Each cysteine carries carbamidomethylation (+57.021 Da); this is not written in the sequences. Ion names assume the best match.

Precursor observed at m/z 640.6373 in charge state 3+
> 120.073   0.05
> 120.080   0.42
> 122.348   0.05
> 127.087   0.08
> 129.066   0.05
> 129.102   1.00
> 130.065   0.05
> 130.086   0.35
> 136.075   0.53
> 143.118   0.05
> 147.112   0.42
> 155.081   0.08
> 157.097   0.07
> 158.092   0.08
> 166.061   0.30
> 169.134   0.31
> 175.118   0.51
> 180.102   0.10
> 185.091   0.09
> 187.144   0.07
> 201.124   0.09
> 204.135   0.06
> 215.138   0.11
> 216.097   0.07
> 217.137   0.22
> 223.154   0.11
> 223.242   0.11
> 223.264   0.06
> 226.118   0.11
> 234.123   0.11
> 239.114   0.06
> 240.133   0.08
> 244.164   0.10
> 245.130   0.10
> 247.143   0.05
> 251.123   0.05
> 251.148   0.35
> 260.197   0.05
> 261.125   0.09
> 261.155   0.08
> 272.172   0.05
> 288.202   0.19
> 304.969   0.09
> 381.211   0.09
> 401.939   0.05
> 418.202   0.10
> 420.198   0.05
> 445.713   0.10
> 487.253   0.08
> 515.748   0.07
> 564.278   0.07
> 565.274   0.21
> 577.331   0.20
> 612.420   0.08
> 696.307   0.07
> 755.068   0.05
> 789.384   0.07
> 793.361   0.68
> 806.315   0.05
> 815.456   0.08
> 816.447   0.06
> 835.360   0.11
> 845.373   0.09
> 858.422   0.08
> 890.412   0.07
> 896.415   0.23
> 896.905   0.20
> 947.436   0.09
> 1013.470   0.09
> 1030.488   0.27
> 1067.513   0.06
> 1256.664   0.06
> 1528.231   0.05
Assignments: 793.361 y(7) | 136.075 imm(Y) | 175.118 y(1) | 120.080 imm(F) | 1030.488 b(9) | 896.415 y(16)++ | 565.274 y(5) | 418.202 y(4) | 445.713 y(8)++ | 947.436 y(9) | 1013.470 b(9)-NH3 | 158.092 y(1)-NH3 | 487.253 b(4) | 696.307 y(6) | 564.278 b(10)++ | 890.412 y(8) | 515.748 b(9)++
Top hit: KSDRPPYEGPPMFGGER
Confidence: 99%
Mods: none; Molecular formula: C84H126N24O26S; Calculated monoisotopic mass: 1918.8996 Da; Precursor error: -4.9 ppm; Intensity explained: 34%; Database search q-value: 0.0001; Organism: Mus musculus; Observed mass: 1918.890 Da

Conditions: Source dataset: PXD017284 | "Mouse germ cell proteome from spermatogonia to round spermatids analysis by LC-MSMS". Species sampled: Mus musculus. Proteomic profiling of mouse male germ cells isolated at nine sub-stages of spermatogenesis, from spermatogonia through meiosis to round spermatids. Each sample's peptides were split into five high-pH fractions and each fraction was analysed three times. Proteins were cut into peptides with trypsin. Fragmentation by HCD; spectra measured on Q Exactive HF.